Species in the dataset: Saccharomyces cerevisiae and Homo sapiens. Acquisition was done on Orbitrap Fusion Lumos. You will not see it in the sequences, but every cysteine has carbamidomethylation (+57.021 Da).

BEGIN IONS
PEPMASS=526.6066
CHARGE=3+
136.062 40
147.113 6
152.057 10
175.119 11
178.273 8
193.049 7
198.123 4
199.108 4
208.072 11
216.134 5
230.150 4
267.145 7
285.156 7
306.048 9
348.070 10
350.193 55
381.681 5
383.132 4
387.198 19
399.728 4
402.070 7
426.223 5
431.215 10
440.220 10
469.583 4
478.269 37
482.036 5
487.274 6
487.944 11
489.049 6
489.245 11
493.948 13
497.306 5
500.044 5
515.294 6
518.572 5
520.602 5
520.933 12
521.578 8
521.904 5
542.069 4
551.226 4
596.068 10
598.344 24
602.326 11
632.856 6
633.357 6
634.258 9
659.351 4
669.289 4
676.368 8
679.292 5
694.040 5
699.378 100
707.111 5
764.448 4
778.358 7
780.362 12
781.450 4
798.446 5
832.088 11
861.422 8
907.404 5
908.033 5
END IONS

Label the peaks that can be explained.
175.119 (y1); 198.123 (b2-H2O); 199.108 (b2-NH3); 216.134 (b2); 230.150 (internal-TK); 285.156 (b3-H3PO4); 350.193 (y6++); 381.681 (b7-H2O++); 383.132 (b3); 387.198 (y3); 399.728 (y7++); 431.215 (b8-H2O++); 440.220 (b8++); 493.948 (precursor-H3PO4+++); 497.306 (internal-PATKV); 515.294 (y4); 520.602 (precursor-H2O+++); 520.933 (precursor-NH3+++); 551.226 (b5); 598.344 (y11++); 602.326 (y5); 632.856 (y12-H3PO4++); 633.357 (y12-H3PO4++ iso1); 634.258 (b6-H2O); 676.368 (y13-H3PO4++); 699.378 (y6); 780.362 (b7); 781.450 (b8-H3PO4); 798.446 (y7); 861.422 (b8-H2O)

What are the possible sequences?
KSS(ph)PATKVPSKPDR (near certain, 98%)

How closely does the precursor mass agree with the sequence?
Taking 526.6064 as the calculated m/z, the error equals +0.3 ppm.